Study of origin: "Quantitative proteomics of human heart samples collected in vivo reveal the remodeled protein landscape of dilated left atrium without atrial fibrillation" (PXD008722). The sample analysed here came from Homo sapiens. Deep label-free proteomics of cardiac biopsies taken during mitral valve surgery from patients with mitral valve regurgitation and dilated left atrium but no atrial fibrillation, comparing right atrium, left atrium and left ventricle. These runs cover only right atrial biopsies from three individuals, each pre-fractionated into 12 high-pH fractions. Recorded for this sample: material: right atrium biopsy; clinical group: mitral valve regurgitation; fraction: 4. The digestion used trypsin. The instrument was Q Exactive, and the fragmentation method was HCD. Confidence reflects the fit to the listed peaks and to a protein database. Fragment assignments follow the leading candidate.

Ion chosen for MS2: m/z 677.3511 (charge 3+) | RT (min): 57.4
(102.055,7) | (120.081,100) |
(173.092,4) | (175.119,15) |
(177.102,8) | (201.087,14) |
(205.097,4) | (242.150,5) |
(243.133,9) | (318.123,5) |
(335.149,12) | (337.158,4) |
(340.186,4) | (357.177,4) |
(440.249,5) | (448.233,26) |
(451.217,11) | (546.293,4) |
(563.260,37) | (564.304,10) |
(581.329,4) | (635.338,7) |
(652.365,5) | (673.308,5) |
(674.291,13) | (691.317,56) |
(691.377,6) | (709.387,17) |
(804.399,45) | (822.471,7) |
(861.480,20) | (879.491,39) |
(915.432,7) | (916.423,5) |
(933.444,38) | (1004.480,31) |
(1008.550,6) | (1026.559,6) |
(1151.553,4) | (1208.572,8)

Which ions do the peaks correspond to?
* 175.119 = y1
* 335.149 = y2
* 448.233 = y3
* 563.260 = y4
* 691.317 = y5
* 804.399 = y6
* 933.444 = y7
* 1004.480 = y8
* 1151.553 = y9
* 1208.572 = y10
* 581.329 = b5
* 652.365 = b6
* 709.387 = b7
* 822.471 = b8
* 879.491 = b9
* 1026.559 = b10
* 318.123 = y2-NH3
* 673.308 = y5-H2O
* 674.291 = y5-NH3
* 337.158 = y5-H2O(2+)
* 915.432 = y7-H2O
* 916.423 = y7-NH3
* 451.217 = b4-NH3
* 564.304 = b5-NH3
* 635.338 = b6-NH3
* 691.377 = b7-H2O
* 861.480 = b9-H2O
* 1008.550 = b10-H2O
* 173.092 = int AE-CO
* 177.102 = int GF-CO
* 201.087 = int AE
* 205.097 = int GF
* 242.150 = int LQ
* 243.133 = int LE
* 340.186 = int PLE
* 357.177 = int LQD
* 102.055 = immonium E
* 120.081 = immonium F

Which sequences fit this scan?
QPLELAGLGFAELQDLC(cam)R
Match probability: 99%

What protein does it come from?
Troponin I, cardiac muscle (TNNI3, P19429), residues 81 to 98.

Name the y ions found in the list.
y1, y2, y3, y4, y5, y6, y7, y8, y9 and y10.

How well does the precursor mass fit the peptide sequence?
Computed m/z 677.3507, giving +0.6 ppm error.

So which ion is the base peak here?
m/z 120.081, ion immonium F, the immonium ion of phenylalanine.